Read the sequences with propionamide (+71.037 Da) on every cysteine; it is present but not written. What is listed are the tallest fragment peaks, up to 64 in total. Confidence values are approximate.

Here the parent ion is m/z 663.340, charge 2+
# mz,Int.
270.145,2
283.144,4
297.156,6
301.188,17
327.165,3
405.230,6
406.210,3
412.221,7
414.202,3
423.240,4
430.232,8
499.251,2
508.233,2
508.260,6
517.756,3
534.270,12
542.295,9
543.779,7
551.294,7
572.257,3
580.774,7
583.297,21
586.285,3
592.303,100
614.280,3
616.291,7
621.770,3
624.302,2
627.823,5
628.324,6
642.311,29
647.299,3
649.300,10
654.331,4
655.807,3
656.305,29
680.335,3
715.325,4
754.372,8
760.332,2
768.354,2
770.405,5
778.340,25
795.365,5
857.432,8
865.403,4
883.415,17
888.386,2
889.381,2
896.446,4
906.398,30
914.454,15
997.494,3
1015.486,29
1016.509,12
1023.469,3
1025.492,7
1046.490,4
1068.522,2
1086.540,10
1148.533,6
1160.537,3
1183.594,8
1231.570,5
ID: AAPATGSKPDEPGK [0.99]
Matched intensity: 51%
Backbone bonds with an ion: 10 of 13
Protein match: Neuromodulin (GAP43, P17677)
Peptide ends: one end was not made by the enzyme
Fragment ions:
mz,ion
301.188,y3
430.232,y4
642.311,y6
770.405,y7
857.432,y8
914.454,y9
508.260,y10++
1086.540,y11
543.779,y11++
1183.594,y12
592.303,y12++
627.823,y13++
412.221,b5
896.446,b10
1025.492,b11
624.302,y6-H2O
997.494,y10-H2O
499.251,y10-H2O++
1068.522,y11-H2O
583.297,y12-H2O++
654.331,parent-H2O++
270.145,int PAT
327.165,int PATG
414.202,int PATGS
542.295,int PATGSK
628.324,y13++ isotope

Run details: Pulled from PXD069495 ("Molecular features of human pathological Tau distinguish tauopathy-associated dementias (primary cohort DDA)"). The sample under study is from Homo sapiens. Conditions of this sample: material: cerebral cortex; clinical group: Alzheimer disease; extract: sarkosyl-insoluble fraction. The peptides result from digestion with trypsin. Which instrument? timsTOF Pro.